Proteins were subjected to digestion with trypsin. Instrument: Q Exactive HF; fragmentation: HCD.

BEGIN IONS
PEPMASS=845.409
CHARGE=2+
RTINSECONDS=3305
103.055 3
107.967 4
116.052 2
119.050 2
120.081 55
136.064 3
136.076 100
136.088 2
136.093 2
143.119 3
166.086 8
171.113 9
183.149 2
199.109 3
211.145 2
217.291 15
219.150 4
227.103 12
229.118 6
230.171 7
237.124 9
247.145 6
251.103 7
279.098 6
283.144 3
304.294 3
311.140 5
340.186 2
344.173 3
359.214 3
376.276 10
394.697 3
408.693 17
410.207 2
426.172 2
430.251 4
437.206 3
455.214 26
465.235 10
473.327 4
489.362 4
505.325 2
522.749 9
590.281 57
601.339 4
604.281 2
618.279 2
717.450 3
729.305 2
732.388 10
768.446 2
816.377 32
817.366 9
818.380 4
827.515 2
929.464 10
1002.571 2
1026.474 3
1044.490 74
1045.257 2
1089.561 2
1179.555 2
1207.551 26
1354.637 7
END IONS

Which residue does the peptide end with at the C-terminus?
F, phenylalanine.

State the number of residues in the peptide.
The peptide has 12 residues.

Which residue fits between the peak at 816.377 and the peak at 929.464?
Observed difference: 113.087. Matching residue: leucine or isoleucine (L/I). Residue mass: 113.084.

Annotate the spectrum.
{"y1": 166.086, "y2": 237.124, "b1": 359.214, "b2": 430.251, "b3": 590.281, "b5": 816.377, "b6": 929.464, "b7": 1044.490, "b8": 1207.551, "b7-H2O": 1026.474, "a8": 1179.555, "VA-CO internal": 143.119, "VA internal": 171.113, "PE-CO internal": 199.109, "FV-CO internal": 219.150, "PE internal": 227.103, "LD internal": 229.118, "FV internal": 247.145, "DY-CO internal": 251.103, "DY internal": 279.098, "YF-CO internal": 283.144, "YF internal": 311.140, "PEL internal": 340.186, "YFV internal": 410.207, "PELD internal": 455.214, "PELDY internal": 618.279, "F immonium": 120.081, "Y immonium": 136.076, "whole tag": 230.171}

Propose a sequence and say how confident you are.
(tmt)-EAC(cam)PELDYFVAF
Confidence: high

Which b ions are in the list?
b1, b2, b3, b5, b6, b7 and b8.

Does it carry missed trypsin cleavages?
Count: 0.

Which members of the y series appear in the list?
y1 and y2.